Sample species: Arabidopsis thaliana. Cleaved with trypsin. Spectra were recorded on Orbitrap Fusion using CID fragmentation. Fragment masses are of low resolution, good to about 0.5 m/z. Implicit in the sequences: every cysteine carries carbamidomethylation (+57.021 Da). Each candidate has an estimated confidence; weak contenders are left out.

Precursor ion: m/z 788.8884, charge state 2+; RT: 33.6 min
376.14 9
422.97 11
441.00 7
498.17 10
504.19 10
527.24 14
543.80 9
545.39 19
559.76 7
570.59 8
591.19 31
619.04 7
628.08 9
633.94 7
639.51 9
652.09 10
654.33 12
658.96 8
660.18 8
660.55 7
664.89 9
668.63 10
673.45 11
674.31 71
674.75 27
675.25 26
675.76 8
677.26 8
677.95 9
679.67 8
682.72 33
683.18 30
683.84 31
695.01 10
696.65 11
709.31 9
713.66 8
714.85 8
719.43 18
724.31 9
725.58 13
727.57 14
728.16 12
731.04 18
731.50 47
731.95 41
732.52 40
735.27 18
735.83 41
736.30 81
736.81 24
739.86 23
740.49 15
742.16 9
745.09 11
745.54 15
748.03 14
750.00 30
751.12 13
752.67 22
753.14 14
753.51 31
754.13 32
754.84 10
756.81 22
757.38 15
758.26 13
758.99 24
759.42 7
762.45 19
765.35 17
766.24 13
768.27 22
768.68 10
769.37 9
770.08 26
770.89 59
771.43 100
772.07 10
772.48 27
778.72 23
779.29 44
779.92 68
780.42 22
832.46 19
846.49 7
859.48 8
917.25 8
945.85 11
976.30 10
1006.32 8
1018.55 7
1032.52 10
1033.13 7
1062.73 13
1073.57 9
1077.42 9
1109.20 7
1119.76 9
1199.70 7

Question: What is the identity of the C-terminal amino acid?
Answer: That is arginine (R).

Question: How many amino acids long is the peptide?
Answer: Peptide length = 16 residues.

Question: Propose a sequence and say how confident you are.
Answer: SNGQASSLLQSQGSGR (prob. 99%)

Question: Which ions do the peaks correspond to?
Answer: precursor-H2O²⁺ (779.92), y6 (591.19), b6 (545.39), y8 (832.46), y7 (719.43), y15²⁺ or b8 (745.54), b6-H2O (527.24), y5 (504.19), y10 (1032.52), y4 (376.14), b11 (1073.57), y11 (1119.76), b5-NH3 (441.00)

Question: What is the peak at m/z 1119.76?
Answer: m/z 1119.76 is due to y11, that is, the last 11 residues (SSLLQSQGSGR), charge 1+.

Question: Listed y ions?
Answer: y4, y5, y6, y7, y8, y10 and y11.